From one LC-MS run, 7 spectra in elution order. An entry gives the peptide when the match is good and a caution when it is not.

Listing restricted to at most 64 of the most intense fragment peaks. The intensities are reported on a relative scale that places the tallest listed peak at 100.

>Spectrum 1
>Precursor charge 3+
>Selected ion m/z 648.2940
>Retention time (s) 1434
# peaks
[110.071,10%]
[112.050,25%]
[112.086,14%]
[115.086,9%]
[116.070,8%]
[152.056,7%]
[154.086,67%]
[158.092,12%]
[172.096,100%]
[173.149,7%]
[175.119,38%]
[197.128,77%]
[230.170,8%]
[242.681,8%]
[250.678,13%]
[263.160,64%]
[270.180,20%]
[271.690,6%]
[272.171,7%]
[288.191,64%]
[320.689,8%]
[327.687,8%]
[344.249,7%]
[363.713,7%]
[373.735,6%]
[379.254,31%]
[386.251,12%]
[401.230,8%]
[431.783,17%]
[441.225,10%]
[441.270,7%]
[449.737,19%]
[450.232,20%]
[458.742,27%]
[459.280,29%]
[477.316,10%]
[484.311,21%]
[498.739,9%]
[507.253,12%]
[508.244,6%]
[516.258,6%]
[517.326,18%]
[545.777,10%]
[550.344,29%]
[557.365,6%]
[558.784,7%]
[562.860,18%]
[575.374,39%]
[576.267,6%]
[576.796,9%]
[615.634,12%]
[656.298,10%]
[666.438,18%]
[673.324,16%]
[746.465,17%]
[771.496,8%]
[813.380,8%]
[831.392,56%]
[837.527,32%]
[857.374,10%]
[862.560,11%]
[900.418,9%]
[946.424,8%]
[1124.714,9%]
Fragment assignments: none made
Hits: no confident match
Precursor neutral mass: 1941.860 Da

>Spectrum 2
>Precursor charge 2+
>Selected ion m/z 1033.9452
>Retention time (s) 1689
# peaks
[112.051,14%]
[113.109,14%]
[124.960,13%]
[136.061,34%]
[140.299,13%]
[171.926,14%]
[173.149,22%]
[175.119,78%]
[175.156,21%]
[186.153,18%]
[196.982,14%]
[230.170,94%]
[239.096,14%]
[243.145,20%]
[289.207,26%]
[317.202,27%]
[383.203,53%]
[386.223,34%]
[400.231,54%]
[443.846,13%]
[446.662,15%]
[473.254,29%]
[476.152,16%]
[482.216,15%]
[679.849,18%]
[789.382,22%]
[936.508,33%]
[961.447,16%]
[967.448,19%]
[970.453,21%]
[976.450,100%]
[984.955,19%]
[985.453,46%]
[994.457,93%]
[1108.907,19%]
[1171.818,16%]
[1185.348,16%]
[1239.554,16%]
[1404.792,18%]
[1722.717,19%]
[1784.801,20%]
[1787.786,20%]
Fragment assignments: none made
Hits: unidentified
Precursor neutral mass: 2065.876 Da

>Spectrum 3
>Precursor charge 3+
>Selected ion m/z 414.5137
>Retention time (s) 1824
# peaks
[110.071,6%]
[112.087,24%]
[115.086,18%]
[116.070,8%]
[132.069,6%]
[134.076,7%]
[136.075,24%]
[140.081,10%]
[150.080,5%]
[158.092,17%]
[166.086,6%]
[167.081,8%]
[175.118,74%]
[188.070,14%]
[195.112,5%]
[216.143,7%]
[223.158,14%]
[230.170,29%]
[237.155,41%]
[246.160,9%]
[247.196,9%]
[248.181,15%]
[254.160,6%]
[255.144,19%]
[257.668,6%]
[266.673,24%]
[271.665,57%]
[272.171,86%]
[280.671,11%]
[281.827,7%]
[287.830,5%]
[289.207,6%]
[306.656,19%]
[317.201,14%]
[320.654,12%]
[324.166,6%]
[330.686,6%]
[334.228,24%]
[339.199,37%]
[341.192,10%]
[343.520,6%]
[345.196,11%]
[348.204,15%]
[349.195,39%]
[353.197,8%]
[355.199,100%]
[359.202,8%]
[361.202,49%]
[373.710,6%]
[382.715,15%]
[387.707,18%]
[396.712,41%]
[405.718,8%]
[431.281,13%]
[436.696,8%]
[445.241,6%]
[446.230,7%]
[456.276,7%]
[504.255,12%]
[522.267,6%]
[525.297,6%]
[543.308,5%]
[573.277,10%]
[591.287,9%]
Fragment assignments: 112.087 = imm(R-NH3); 136.075 = imm(Y); 158.092 = y1-NH3; 175.118 = y1; 230.170 = tag ion; 237.155 = b2²⁺; 254.160 = y2-H2O; 255.144 = y2-NH3; 271.665 = b3-H3PO4²⁺; 272.171 = y2; 289.207 = a1; 317.201 = b1; 320.654 = b3²⁺; 341.192 = y3-H3PO4; 353.197 = b4-H3PO4²⁺; 436.696 = b5-H3PO4²⁺; 456.276 = b2-NH3; 504.255 = y4-H3PO4
Hits:
- [TMT6plex]-SRS[Phospho]YS[Phospho]PR (98%)
Formula: C43[13C]4H79N14[15N]O20P2
Mass error: -1.0 ppm
Intensity explained: 40%
Precursor neutral mass: 1240.519 Da

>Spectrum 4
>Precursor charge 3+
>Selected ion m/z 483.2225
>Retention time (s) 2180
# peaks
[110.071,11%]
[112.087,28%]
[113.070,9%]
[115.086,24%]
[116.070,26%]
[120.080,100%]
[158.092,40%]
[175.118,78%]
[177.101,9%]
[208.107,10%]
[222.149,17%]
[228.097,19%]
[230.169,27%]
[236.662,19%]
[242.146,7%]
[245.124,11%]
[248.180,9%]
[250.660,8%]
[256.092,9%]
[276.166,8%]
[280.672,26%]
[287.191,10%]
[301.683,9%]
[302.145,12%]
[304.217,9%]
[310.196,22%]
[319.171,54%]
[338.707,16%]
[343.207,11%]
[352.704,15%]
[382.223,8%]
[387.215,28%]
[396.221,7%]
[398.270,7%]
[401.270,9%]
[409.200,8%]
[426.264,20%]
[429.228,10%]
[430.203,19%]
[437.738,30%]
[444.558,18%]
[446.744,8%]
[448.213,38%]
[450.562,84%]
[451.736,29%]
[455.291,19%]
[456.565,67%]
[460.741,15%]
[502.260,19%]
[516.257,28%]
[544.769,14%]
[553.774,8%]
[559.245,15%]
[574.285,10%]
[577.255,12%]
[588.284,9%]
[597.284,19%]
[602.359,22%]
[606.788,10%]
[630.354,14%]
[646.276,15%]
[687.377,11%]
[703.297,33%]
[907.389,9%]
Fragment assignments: 112.087 = imm(R-NH3); 120.080 = imm(F); 158.092 = y1-NH3; 175.118 = y1; 222.149 = b2²⁺; 230.169 = tag ion; 242.146 = b3-NH3²⁺; 245.124 = y2-NH3; 250.660 = b3²⁺; 287.191 = b1; 302.145 = y3-NH3; 319.171 = y3; 352.704 = b5²⁺; 387.215 = b6-H3PO4²⁺; 426.264 = b2-NH3; 430.203 = y4-H2O; 448.213 = y4; 450.562 = precursor-H3PO4³⁺; 451.736 = b7-H3PO4²⁺; 516.257 = b8-H3PO4²⁺; 544.769 = b9-H3PO4²⁺; 559.245 = y5-H2O; 577.255 = y5; 588.284 = b10-H3PO4²⁺; 630.354 = b4-NH3; 646.276 = y6-H3PO4; 687.377 = b5-NH3; 703.297 = y7-H3PO4; 907.389 = y9-H3PO4
Hits:
- [TMT6plex]-GRGFGS[Phospho]EEGSR (99%)
Formula: C53[13C]4H92N18[15N]O23P
Mass error: +0.1 ppm
Intensity explained: 59%
Precursor neutral mass: 1446.646 Da

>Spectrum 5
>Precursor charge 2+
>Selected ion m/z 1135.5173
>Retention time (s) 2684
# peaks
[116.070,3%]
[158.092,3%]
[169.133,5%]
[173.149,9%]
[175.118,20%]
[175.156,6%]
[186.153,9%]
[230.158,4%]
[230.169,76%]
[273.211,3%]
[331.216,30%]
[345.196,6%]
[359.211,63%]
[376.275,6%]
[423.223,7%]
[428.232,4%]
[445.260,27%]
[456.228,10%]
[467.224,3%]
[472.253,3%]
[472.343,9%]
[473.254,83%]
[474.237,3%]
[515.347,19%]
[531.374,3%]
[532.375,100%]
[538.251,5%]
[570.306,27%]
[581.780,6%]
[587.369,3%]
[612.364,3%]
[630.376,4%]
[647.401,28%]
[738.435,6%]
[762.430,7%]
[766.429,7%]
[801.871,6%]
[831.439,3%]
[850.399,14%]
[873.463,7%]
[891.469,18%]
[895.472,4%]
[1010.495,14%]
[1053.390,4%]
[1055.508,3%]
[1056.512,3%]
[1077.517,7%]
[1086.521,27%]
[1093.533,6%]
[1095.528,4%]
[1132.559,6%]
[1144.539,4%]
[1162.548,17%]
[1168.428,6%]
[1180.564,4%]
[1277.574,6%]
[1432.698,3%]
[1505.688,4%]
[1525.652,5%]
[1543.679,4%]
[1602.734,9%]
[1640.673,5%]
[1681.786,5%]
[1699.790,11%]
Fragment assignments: 158.092 = y1-NH3; 175.118 = y1; 230.169 = tag ion; 331.216 = a1; 359.211 = b1; 423.223 = PPVE internal; 445.260 = a2; 456.228 = b2-NH3; 473.254 = b2; 515.347 = y2-NH3; 532.375 = y2; 538.251 = PPVED internal; 570.306 = b3; 581.780 = y8-H3PO4²⁺; 630.376 = y3-NH3; 647.401 = y3; 738.435 = a5; 762.430 = y4; 766.429 = b5; 801.871 = y12-H3PO4²⁺; 850.399 = y13-H3PO4²⁺; 873.463 = y5-H2O; 891.469 = y5; 895.472 = b6; 1010.495 = b7; 1086.521 = precursor-H3PO4²⁺; 1093.533 = y7; 1162.548 = y8-H3PO4; 1277.574 = y9-H3PO4; 1505.688 = y11-H3PO4; 1525.652 = b12-H3PO4; 1602.734 = y12-H3PO4; 1640.673 = b13-H3PO4; 1699.790 = y13-H3PO4
Hits:
- [TMT6plex]-ENPPVEDS[Phospho]SDEDDK[TMT6plex]R (90%)
- [TMT6plex]-ENPPVEDSS[Phospho]DEDDK[TMT6plex]R (5%)
Formula: C84[13C]8H147N22[15N]2O40P
Mass error: +2.1 ppm
Intensity explained: 83%
Precursor neutral mass: 2269.020 Da

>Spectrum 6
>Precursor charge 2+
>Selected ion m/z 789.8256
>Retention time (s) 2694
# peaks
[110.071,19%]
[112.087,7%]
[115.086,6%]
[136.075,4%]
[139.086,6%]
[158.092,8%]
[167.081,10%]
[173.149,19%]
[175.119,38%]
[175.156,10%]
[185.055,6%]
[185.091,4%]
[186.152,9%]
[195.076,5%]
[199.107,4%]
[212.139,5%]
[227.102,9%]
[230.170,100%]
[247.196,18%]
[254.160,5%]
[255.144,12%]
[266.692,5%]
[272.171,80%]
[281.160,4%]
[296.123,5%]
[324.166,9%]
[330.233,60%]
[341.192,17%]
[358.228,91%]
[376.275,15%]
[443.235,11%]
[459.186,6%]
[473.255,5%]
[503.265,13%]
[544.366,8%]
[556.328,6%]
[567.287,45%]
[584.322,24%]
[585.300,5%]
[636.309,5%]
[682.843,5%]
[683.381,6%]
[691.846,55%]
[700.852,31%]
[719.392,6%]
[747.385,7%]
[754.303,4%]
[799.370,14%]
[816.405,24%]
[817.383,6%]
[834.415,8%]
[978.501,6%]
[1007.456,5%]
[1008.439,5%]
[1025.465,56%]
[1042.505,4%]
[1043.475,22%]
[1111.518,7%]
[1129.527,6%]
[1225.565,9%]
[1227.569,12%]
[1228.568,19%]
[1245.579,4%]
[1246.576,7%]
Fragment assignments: 112.087 = imm(R-NH3); 136.075 = imm(Y); 158.092 = y1-NH3; 175.119 = y1; 199.107 = PE-CO internal; 227.102 = PE internal; 230.170 = tag ion; 254.160 = y2-H2O; 255.144 = y2-NH3; 272.171 = y2; 330.233 = a1; 341.192 = y3-H3PO4; 358.228 = b1; 556.328 = a3; 584.322 = b3; 719.392 = a4; 747.385 = b4; 816.405 = b5-H3PO4; 1042.505 = b7-H3PO4
Hits:
- [TMT6plex]-QPEYS[Phospho]PES[Phospho]PR (99%)
Formula: C59[13C]4H98N15[15N]O27P2
Mass error: -0.0 ppm
Intensity explained: 49%
Precursor neutral mass: 1577.637 Da

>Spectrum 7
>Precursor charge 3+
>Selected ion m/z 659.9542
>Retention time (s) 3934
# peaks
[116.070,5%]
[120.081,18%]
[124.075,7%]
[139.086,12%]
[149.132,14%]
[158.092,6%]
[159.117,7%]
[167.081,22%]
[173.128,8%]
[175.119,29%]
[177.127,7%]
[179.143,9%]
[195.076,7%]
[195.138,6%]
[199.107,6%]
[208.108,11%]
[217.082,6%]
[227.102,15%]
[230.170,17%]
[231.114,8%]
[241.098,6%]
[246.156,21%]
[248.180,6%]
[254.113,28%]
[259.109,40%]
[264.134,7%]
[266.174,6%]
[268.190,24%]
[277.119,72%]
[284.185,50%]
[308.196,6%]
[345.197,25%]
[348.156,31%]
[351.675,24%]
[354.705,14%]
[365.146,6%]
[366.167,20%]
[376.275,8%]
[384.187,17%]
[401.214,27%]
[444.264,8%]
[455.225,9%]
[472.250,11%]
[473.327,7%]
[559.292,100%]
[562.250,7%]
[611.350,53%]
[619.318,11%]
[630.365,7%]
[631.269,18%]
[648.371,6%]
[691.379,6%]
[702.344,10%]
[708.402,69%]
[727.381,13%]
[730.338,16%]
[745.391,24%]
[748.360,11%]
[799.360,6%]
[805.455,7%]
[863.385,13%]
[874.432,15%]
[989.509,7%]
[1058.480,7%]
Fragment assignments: 120.081 = imm(F); 158.092 = y1-NH3; 175.119 = y1; 230.170 = tag ion; 246.156 = y2; 345.197 = b1; 366.167 = y6-NH3²⁺; 455.225 = y4-NH3; 472.250 = y4; 562.250 = b3; 619.318 = y5; 631.269 = b4-H3PO4; 730.338 = b5-H3PO4; 748.360 = y6; 863.385 = y7
Hits:
- [TMT6plex]-DC[Carbamidomethyl]GS[Phospho]VSTVDEFPEAR (99%)
Formula: C76[13C]4H126N20[15N]O33PS
Mass error: +0.9 ppm
Intensity explained: 21%
Precursor neutral mass: 1976.841 Da

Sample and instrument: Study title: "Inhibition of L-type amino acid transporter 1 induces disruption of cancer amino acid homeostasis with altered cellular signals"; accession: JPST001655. The analysed material came from Homo sapiens. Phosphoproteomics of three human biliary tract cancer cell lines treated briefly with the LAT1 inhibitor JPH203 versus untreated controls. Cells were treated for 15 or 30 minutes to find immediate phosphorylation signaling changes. Conditions of this sample: material: biliary tract cancer cells; strain: KKU-100; time: 15 min; extract: Fe(III)-IMAC phosphopeptide enrichment. Proteins were cut into peptides with trypsin. The instrument in this experiment was Q Exactive.